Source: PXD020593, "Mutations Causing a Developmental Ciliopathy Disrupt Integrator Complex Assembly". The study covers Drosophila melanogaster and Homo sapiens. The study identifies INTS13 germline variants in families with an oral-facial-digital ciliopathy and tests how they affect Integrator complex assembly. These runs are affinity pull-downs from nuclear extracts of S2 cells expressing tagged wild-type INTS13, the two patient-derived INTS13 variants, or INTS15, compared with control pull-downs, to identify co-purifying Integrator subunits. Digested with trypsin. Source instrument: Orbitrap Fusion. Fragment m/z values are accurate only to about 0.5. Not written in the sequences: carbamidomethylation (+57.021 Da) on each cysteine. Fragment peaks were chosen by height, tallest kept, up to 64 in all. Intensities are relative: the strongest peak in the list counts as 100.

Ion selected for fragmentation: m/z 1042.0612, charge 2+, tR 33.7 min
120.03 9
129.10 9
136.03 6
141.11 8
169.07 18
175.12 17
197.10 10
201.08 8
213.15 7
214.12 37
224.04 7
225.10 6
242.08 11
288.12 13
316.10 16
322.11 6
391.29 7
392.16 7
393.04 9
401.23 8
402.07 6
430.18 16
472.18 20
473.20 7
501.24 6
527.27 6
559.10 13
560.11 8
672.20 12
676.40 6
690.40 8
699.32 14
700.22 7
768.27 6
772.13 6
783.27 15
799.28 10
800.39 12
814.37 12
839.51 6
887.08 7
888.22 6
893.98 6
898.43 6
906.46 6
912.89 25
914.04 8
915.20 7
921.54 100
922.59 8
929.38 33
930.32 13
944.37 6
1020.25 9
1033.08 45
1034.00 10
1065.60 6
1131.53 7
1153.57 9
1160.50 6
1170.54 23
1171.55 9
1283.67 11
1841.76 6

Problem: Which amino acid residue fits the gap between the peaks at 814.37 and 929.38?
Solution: Difference 115.01, in line with aspartate (D) (residue mass 115.03).

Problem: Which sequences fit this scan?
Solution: QIPAFNELQLDDQVALLR
Probability correct: 99%

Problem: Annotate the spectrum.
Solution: 120.03 (immonium F), 175.12 (y1), 214.12 (a2), 224.04 (b2-H2O), 242.08 (b2), 288.12 (y2), 322.11 (b3-NH3), 393.04 (b4-NH3), 401.23 (y3), 472.18 (y4), 473.20 (y4 isotope), 699.32 (y6), 700.22 (y6 isotope), 783.27 (b7-NH3), 800.39 (b7), 814.37 (y7), 921.54 (y16^2+), 929.38 (y8), 930.32 (y8 isotope), 1033.08 (precursor-H2O^2+), 1153.57 (y10-NH3), 1170.54 (y10), 1171.55 (y10 isotope), 1283.67 (y11), 1841.76 (y16)

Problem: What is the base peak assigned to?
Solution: Identity of m/z 921.54: y16^2+ - the last 16 residues (PAFNELQLDDQVALLR), charge 2+.

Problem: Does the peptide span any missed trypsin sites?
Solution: No.

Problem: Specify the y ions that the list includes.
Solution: y1, y2, y3, y4, y6, y7, y8, y10, y11 and y16.

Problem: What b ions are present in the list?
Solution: b2 and b7.